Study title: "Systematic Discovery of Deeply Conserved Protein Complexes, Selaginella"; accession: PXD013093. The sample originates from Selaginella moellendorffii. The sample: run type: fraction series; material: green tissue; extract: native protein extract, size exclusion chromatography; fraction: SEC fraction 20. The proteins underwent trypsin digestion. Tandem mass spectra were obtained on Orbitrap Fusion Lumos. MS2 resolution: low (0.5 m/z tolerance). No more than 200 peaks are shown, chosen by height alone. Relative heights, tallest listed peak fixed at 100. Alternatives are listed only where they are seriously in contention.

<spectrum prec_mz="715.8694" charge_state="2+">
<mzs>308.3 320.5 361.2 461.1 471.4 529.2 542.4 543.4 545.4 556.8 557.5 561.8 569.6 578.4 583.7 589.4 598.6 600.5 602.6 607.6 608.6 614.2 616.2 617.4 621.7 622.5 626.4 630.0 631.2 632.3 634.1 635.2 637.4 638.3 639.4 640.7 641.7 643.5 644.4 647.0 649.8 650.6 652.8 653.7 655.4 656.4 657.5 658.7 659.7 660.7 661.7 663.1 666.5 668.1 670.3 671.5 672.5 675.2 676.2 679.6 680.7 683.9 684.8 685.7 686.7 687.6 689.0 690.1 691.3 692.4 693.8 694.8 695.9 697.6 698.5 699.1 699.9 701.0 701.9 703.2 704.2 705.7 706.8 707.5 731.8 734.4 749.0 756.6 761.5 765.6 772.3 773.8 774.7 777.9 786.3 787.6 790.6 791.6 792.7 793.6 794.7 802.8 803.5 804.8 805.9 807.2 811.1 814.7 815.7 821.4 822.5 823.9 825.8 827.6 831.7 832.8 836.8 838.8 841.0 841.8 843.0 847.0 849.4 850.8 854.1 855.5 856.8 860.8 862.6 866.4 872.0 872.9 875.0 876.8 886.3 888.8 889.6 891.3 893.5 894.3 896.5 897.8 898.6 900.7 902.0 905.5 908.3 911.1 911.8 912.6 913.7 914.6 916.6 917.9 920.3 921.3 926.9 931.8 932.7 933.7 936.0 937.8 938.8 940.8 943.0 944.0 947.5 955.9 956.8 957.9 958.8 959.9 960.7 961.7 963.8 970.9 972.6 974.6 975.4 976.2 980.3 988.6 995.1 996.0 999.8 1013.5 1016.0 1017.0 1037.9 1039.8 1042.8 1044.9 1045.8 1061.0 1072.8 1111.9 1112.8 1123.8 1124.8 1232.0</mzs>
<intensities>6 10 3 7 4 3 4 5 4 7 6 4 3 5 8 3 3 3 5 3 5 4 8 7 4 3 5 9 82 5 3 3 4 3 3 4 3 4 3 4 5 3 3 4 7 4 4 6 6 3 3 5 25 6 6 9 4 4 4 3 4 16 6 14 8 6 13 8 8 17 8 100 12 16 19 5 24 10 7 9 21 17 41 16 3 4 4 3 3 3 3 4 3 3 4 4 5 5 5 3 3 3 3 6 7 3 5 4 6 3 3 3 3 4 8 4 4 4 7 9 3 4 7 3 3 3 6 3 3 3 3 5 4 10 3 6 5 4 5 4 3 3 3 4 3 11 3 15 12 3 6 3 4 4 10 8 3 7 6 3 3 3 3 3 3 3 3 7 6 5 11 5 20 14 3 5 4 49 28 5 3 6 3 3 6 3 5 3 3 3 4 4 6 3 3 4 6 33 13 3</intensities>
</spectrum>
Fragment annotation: 960.7 y8, 1123.8 y9 +Y, 631.2 y10 2+ +H, 666.5 y11 2+ +A, 308.3 b3 +VAH, 698.5 y6-H2O, 706.8 prec-H2O 2+, 961.7 y8 isotope, 1124.8 y9 isotope
Proposed peptides:
1. VAHYEDVVETLR, probability 0.95
Chemical formula: C63H99N17O21 | Theoretical neutral mass: 1429.7201 Da | Share of listed intensity explained: 18% | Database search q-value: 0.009 | Organism: Selaginella moellendorffii | Neutral mass: 1429.724 Da | Order not shown by the fragments: E5-R12